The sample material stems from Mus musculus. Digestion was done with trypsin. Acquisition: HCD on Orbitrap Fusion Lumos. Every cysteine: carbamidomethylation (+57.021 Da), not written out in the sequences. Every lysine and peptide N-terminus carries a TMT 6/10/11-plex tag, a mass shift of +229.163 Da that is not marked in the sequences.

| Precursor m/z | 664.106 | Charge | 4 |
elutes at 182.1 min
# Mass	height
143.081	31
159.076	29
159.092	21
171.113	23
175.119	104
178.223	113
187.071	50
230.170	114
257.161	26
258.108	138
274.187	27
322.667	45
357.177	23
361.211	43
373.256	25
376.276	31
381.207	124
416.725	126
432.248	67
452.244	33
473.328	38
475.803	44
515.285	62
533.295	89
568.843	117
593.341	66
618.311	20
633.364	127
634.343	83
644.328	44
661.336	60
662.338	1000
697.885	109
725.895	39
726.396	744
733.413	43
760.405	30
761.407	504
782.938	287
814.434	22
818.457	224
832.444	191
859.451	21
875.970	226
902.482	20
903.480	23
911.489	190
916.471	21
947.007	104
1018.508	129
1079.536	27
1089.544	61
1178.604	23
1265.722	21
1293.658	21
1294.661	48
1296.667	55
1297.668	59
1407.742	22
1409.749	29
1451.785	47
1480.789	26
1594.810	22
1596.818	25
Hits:
* MATEVAADALGEEWKGYVVR (0.99)
Mods: only the fixed ones
Formula: C113[13C]8H191N27[15N]2O35S
Intensity explained: 83%
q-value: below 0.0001
Source protein: Small ribosomal subunit protein eS6 (Rps6, P62754)
Organism: Mus musculus
Neutral mass: 2652.395 Da
Ion assignments: 662.34 -> b4; 726.40 -> y10++; 761.41 -> b5; 782.94 -> y11++; 875.97 -> y13++; 818.46 -> y12++; 832.44 -> b6; 911.49 -> y14++; 258.11 -> int AAD; 1018.51 -> b8; 633.36 -> y8++; 568.84 -> y7++; 230.17 -> cleaved tag; 697.89 -> y9++; 947.01 -> y15++; 175.12 -> y1; 533.30 -> b3; 634.34 -> a4; 432.25 -> b2; 593.34 -> y5; 515.29 -> b3-H2O; 1089.54 -> b9; 187.07 -> int AD; 1451.79 -> y10; 644.33 -> b4-H2O; 475.80 -> y6++; 733.41 -> a5; 361.21 -> b1; 143.08 -> int AA; 159.08 -> int AD-CO; 274.19 -> y2; 257.16 -> y2-NH3; 373.26 -> y3; 171.11 -> int VA; 357.18 -> int VAAD; 903.48 -> b7; 814.43 -> b6-H2O; 1265.72 -> y8; 159.09 -> imm W; 902.48 -> y14-H2O++